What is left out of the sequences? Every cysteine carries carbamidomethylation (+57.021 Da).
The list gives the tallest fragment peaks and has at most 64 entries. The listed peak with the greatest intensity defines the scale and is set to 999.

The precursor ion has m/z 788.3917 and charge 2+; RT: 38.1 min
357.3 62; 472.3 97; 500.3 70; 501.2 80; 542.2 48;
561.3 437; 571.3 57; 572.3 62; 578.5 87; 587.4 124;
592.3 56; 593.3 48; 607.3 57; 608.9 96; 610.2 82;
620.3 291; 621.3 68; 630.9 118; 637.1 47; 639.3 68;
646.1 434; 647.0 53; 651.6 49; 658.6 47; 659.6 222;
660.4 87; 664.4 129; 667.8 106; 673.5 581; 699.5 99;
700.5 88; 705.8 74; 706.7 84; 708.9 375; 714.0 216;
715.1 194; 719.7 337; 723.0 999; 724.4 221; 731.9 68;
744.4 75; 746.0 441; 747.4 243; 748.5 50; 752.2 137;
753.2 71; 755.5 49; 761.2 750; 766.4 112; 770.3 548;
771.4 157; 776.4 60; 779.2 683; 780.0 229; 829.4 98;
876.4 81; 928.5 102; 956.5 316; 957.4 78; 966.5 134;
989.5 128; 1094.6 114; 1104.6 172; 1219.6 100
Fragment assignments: 357.3 is b3, 472.3 is b4, 587.4 is b5, 592.3 is y6-18, 610.2 is y6 or y11^2, 667.8 is y12^2, 673.5 is b12^2, 723.0 is b13^2, 724.4 is y13^2, 747.4 is y7, 748.5 is y7 M+1, 779.2 is parent-18^2, 829.4 is b7, 876.4 is y8, 966.5 is b8, 989.5 is y9, 1094.6 is b9, 1104.6 is y10, 1219.6 is y11
First choice: KLDDDLEHQGGHVL
Confidence in the match: 0.99
Elemental formula: C67H106N20O24 | Theoretical neutral mass: 1574.7689 Da | Precursor mass error: -0.0 ppm | Matched intensity: 36% | Cleavages seen: 11 of 13 | Protein: Kininogen-1 (KNG1, P01042) | Position in protein: 478-491 | Protein's organism: Homo sapiens | Neutral mass: 1574.769 Da

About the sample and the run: The sample was sourced from Homo sapiens. Sample conditions: method: Orbitrap Fusion Lumos, chymotrypsin digest, CID. Digestion protease: chymotrypsin. The fragmentation method was CID. The fragment scans are low resolution (about ±0.5 m/z).